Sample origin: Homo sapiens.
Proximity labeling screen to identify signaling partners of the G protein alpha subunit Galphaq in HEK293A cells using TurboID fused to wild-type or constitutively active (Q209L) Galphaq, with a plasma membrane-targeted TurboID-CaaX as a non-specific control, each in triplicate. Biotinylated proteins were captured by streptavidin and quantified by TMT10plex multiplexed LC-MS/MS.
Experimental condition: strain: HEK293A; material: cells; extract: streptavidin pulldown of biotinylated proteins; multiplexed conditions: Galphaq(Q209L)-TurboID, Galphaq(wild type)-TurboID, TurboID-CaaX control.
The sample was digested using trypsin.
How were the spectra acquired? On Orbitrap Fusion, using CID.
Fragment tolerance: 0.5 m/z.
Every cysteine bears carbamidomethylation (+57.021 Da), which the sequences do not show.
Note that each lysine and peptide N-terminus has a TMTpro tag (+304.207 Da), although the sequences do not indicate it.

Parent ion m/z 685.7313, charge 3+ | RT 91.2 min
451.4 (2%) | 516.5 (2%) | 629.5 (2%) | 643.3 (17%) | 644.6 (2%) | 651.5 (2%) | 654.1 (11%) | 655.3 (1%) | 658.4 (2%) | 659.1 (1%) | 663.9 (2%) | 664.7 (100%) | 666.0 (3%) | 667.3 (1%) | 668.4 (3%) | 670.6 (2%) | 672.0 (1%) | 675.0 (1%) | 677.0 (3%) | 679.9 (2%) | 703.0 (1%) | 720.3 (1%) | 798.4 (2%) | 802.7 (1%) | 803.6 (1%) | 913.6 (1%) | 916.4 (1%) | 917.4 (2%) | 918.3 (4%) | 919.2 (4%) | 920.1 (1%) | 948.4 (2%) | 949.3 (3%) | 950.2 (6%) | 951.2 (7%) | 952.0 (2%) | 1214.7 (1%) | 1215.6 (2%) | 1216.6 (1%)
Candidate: FKM[+15.9949]PEM[+15.9949]SIK (prob. 90%)
PTMs: oxidation on M3 and oxidation on M6 | Monoisotopic mass: 2054.1726 Da | Mass error: -0.3 ppm | Matched intensity: 3% | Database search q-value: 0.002 | Precursor neutral mass: 2054.172 Da | Residues the ladder does not order: F1-M3, P4-I8
Fragment annotation: 451.4 [y1]; 516.5 [b3^2+]; 679.9 [p-H2O^3+]